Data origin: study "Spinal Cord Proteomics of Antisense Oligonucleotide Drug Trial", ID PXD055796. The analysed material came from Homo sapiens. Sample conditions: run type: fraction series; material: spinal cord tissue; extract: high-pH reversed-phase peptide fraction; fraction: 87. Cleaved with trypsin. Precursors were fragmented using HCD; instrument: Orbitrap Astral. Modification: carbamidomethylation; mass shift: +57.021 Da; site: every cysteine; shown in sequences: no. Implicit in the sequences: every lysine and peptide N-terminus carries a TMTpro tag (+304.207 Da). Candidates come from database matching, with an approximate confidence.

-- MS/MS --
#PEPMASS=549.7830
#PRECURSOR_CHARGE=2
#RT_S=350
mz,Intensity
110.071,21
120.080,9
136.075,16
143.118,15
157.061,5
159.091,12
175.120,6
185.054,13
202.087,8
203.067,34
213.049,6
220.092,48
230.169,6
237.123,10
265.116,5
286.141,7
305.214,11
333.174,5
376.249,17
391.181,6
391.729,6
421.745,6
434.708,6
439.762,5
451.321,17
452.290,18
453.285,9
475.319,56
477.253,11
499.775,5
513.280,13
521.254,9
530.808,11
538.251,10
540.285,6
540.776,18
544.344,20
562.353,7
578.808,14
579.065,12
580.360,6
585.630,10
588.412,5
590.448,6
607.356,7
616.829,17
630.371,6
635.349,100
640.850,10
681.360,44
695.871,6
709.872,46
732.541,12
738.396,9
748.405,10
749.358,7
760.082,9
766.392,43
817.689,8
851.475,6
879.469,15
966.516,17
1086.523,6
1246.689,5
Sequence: AVCMLSN
Est. probability: 98%
Mods: only the fixed ones; Formula: C39[13C]7H80N10[15N]2O14S2; Calculated mass: 1097.5534 Da; Explained intensity: 42%; Bond coverage: 6 of 6; Precursor neutral mass: 1097.551 Da; Peptide ends: one end was not made by the enzyme
Interpreted peaks: 635.349 is b3 | 475.319 is b2 | 220.092 is y2 | 766.392 is b4 | 203.067 is y2-NH3 | 540.776 is p-H2O++ | 376.249 is b1 | 966.516 is b6 | 879.469 is b5 | 305.214 is tag ion | 738.396 is a4 | 607.356 is a3 | 851.475 is a5 | 333.174 is y3